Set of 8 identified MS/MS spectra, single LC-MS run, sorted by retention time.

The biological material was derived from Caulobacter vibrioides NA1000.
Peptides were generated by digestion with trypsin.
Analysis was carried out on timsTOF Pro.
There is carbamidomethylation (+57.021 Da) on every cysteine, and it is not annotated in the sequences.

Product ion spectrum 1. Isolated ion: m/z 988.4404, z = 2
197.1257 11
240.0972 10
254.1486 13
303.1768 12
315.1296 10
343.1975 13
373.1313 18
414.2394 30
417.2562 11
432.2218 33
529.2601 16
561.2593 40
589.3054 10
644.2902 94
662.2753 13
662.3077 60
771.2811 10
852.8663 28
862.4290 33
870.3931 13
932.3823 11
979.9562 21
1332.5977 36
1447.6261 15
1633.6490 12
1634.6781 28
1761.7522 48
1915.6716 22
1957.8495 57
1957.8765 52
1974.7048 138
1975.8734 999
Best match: ITGAADDPEDETVTEEQR
Match probability: 0.99
Alternatives: n/a
Molecular formula: C79H126N22O37
Mass error: +0.4 ppm
Neutral mass: 1974.866 Da
Marked peaks: b2-H2O (197.1257) | b3-H2O (254.1486) | y2 (303.1768) | internal GAAD (315.1296) | b4 (343.1975) | b5 (414.2394) | y3 (432.2218) | b6 (529.2601) | y4 (561.2593) | b7 (644.2902) | y5 (662.3077) | y15²⁺ (852.8663) | y7 (862.4290) | b9 (870.3931) | y11 (1332.5977) | y12 (1447.6261) | y16 (1761.7522) | parent (1975.8734)

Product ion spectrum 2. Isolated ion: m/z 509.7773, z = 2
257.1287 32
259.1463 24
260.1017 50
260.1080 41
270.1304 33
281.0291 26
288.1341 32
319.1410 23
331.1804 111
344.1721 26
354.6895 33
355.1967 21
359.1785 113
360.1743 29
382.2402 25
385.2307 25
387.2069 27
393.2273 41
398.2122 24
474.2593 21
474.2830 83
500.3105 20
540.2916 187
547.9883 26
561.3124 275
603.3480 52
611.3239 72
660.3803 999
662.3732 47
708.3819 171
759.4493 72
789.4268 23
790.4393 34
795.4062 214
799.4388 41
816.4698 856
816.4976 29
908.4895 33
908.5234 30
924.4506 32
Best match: AMGVVSLWR
Match probability: 0.99
Alternatives: n/a
Molecular formula: C46H75N13O11S
Mass error: -2.9 ppm
Neutral mass: 1017.540 Da
Marked peaks: b3 (260.1080) | a4 (331.1804) | y2-NH3 (344.1721) | b4 (359.1785) | internal MGVV (387.2069) | y8²⁺ (474.2593) | y3 (474.2830) | y4 (561.3124) | y5 (660.3803) | y6 (759.4493) | y7-NH3 (799.4388) | y7 (816.4698)

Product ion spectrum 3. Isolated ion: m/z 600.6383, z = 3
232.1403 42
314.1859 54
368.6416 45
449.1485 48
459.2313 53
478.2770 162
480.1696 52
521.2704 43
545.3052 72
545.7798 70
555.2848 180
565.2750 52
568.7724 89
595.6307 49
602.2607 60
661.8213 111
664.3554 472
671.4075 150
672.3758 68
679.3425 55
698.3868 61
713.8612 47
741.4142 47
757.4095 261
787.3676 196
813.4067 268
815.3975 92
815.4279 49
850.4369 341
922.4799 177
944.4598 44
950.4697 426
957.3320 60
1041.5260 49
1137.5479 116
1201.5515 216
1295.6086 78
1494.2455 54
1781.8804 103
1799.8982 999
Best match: IRDLEADHWWFVGR
Match probability: 0.90
Alternatives: n/a
Molecular formula: C84H118N24O21
Mass error: +1.5 ppm
Neutral mass: 1798.893 Da
Marked peaks: y2 (232.1403) | y3-NH3 (314.1859) | y4 (478.2770) | b9²⁺ (568.7724) | b10²⁺ (661.8213) | y5 (664.3554) | b6 (698.3868) | b7 (813.4067) | y6 (850.4369) | a8 (922.4799) | b8 (950.4697) | parent (1799.8982)

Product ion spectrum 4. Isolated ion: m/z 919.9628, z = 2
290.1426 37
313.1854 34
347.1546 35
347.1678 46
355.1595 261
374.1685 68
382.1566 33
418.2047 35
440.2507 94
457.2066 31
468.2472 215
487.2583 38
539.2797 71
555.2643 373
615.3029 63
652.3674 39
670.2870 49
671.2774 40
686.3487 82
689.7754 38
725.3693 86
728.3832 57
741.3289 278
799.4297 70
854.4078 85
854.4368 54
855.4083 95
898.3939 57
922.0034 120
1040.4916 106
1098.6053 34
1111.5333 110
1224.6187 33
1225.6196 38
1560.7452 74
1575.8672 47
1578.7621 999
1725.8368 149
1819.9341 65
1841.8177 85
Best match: LFPEQIAWIADHAGDR
Match probability: 0.99
Alternatives: n/a
Molecular formula: C84H123N23O24
Mass error: -0.0 ppm
Neutral mass: 1837.911 Da
Marked peaks: y2 (290.1426) | internal QIA (313.1854) | y3 (347.1678) | internal PEQ (355.1595) | internal FPE (374.1685) | y4 (418.2047) | internal PEQI (468.2472) | b4 (487.2583) | internal PEQIA (539.2797) | y5 (555.2643) | b5 (615.3029) | y6 (670.2870) | y7 (741.3289) | b7 (799.4297) | y8 (854.4078) | y9 (1040.4916) | b9 (1098.6053) | y10 (1111.5333) | y11 (1224.6187) | y11 iso1 (1225.6196) | y14-H2O (1560.7452) | y14 (1578.7621) | y15 (1725.8368)

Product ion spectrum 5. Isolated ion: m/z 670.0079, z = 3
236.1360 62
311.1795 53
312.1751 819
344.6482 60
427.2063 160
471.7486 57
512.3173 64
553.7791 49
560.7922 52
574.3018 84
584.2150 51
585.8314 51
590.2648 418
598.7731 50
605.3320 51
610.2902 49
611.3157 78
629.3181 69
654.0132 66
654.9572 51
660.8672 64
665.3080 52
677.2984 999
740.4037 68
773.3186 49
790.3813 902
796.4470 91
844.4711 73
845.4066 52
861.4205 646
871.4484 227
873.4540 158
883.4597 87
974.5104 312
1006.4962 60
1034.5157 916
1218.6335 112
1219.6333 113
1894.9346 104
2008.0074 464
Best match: IEIRPMMYLALSYDHR
Match probability: 0.99
Alternatives: n/a
Molecular formula: C90H142N24O24S2
Mass error: -2.6 ppm
Neutral mass: 2007.002 Da
Marked peaks: y2 (312.1751) | y3 (427.2063) | b4 (512.3173) | b9²⁺ (574.3018) | y4 (590.2648) | y5 (677.2984) | b6 (740.4037) | y6 (790.3813) | y7 (861.4205) | b7 (871.4484) | y8 (974.5104) | b8 (1034.5157) | b10 (1218.6335) | b10 iso1 (1219.6333) | y15 (1894.9346) | parent (2008.0074)

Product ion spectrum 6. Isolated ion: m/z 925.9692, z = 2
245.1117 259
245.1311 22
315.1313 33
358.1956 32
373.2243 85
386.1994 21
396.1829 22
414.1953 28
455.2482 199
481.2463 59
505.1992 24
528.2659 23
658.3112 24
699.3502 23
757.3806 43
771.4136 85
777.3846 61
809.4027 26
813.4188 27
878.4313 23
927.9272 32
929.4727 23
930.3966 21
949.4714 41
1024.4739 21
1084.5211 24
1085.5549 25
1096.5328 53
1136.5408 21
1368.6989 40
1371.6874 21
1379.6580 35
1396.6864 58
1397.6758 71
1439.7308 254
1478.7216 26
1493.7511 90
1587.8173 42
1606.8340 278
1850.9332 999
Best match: MKLPDLDHGEFIPLPE
Match probability: 0.90
Alternatives: n/a
Molecular formula: C85H131N19O25S
Mass error: -2.5 ppm
Neutral mass: 1849.924 Da
Marked peaks: y2 (245.1117) | y3 (358.1956) | b3 (373.2243) | y4 (455.2482) | b7 (813.4188) | b10 (1136.5408) | a12 (1368.6989) | b12-NH3 (1379.6580) | b12 (1396.6864) | y13 (1478.7216) | b13 (1493.7511) | b14 (1606.8340) | parent (1850.9332)
Another precursor seems to contribute: EQGVPFVFATGYGDLPR, charge 2, m/z 926.97; its peaks: b3 (315.1313) | b4 (414.1953) | y7 (777.3846) | y8 (878.4313) | y9 (949.4714) | y10 (1096.5328) | y13 (1439.7308)

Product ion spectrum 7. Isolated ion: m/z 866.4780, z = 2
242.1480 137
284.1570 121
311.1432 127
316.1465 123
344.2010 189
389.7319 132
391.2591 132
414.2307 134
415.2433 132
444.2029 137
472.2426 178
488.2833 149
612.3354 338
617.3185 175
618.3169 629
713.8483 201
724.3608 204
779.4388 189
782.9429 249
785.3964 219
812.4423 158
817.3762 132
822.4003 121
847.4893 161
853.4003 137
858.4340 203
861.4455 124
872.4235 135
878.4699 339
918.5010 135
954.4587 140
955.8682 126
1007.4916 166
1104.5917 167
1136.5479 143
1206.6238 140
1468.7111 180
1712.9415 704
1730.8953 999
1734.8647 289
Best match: QLATLTSVSTLEEALR
Match probability: 0.90
Alternatives: n/a
Molecular formula: C74H130N20O27
Mass error: +0.0 ppm
Neutral mass: 1730.941 Da
Marked peaks: b2 (242.1480) | b4 (414.2307) | y4 (488.2833) | y5 (617.3185) | y8 (918.5010) | y10 (1104.5917)
Another precursor seems to contribute: ITFYAQEFLTQVDR, charge 2, m/z 865.94; its peaks: y5 (618.3169) | b6 (724.3608) | b7 (853.4003) | y7 (878.4699)

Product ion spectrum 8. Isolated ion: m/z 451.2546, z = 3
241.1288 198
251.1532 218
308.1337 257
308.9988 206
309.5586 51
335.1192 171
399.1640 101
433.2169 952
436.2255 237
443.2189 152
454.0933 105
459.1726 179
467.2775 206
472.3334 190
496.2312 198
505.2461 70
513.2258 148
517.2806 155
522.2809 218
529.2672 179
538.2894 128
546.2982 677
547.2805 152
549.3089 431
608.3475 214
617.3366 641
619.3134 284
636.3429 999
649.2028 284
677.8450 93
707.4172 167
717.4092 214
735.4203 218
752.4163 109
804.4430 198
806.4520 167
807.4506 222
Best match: LHAAGVSVAINGSR
Match probability: 0.90
Alternatives: n/a
Molecular formula: C57H98N20O18
Mass error: +3.8 ppm
Neutral mass: 1350.742 Da
Marked peaks: b2 (251.1532) | y4 (433.2169) | y5-NH3 (529.2672) | y5 (546.2982) | b6 (549.3089) | a7 (608.3475) | y6 (617.3366) | b7 (636.3429) | a8 (707.4172) | b8-H2O (717.4092) | b8 (735.4203) | b9 (806.4520)